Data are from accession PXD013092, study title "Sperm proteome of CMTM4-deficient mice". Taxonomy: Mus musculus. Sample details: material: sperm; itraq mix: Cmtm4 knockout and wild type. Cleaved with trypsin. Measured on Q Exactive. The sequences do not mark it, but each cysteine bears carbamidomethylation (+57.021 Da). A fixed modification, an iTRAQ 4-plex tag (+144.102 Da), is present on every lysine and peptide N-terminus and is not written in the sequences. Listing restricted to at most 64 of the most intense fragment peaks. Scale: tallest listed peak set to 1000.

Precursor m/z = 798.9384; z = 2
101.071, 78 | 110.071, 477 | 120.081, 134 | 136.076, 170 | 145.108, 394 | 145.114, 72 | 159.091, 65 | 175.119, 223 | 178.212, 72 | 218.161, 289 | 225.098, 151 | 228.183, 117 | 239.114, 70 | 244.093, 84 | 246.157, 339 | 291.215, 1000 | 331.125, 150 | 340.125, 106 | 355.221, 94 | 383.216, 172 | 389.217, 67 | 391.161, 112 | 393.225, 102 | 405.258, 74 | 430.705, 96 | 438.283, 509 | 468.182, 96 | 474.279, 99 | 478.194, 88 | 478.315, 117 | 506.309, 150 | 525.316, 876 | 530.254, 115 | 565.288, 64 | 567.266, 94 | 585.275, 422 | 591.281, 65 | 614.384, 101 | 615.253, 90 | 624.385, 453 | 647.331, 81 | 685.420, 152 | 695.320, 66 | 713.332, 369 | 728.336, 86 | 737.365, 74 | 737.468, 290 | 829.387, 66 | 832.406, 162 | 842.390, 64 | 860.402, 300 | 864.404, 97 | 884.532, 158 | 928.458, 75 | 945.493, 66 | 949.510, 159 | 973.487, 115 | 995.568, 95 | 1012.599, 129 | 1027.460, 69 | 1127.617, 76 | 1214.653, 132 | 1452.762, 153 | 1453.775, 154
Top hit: THSDQFLVSFK - confident, 99%
Molecular formula: C68[13C]6H113N17[15N]2O20
Calculated monoisotopic mass: 1595.8551 Da
Explained intensity: 74%
Cleavages seen: 10 of 10
From protein: ATP synthase F(1) complex subunit gamma, mitochondrial (Atp5f1c, Q91VR2)
Position in protein: 144-154
Observed mass: 1595.862 Da
Ions assigned:
  101.07 imm Q
  110.07 imm H
  120.08 imm F
  145.11 whole tag
  218.16 a1+
  225.10 internal HS
  244.09 internal DQ
  246.16 b1+
  291.22 y1+
  331.13 internal SDQ
  340.13 internal HSD
  355.22 a2+
  383.22 b2+
  389.22 internal QFL
  391.16 internal DQF
  430.71 b6++
  438.28 y2+
  468.18 internal HSDQ
  478.19 internal SDQF
  525.32 y3+
  567.27 b4-H2O+
  585.28 b4+
  624.39 y4+
  695.32 b5-H2O+
  713.33 b5+
  737.47 y5+
  832.41 a6+
  842.39 b6-H2O+
  860.40 b6+
  884.53 y6+
  945.49 a7+
  973.49 b7+
  995.57 y7-NH3+
  1012.60 y7+
  1127.62 y8+
  1214.65 y9+